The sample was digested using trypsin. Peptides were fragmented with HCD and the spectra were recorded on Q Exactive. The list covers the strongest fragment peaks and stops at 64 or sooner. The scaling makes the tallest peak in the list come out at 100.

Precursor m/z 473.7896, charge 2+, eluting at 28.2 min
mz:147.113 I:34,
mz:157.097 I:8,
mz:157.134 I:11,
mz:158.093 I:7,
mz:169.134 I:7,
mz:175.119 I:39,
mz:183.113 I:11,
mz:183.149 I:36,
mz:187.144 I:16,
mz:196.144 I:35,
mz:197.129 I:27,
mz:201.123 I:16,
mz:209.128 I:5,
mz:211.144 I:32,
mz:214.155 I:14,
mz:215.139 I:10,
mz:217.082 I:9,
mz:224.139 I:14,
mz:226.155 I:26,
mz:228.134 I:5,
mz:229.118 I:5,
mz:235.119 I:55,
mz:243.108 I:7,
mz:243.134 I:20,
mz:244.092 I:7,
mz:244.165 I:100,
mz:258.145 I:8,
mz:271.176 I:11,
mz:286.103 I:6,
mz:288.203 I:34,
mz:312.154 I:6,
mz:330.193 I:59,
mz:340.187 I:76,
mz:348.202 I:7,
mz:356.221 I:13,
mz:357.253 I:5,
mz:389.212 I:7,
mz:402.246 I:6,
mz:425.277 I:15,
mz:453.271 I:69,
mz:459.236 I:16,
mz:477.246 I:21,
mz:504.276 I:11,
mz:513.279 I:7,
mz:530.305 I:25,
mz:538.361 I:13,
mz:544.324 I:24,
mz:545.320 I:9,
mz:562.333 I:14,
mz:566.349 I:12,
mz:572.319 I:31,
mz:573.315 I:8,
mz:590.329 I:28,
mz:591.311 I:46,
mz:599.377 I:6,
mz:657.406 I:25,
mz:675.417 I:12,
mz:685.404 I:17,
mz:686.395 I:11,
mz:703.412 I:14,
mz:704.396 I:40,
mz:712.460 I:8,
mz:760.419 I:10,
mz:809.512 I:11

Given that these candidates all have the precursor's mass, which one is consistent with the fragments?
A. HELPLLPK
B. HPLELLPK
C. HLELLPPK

B, which is HPLELLPK. b and y ions matched to peaks: 7 for A, 11 for B and 4 for C.

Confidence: almost certain
Fragment annotation:
147.113,y1
226.155,y2-H2O
235.119,b2
244.165,y2
330.193,b3-H2O
340.187,internal-PLE
348.202,b3
357.253,y3
453.271,internal-PLEL
459.236,b4-H2O
477.246,b4
562.333,a5
572.319,b5-H2O
590.329,b5
599.377,y5
675.417,a6
685.404,b6-H2O
703.412,b6
712.460,y6
809.512,y7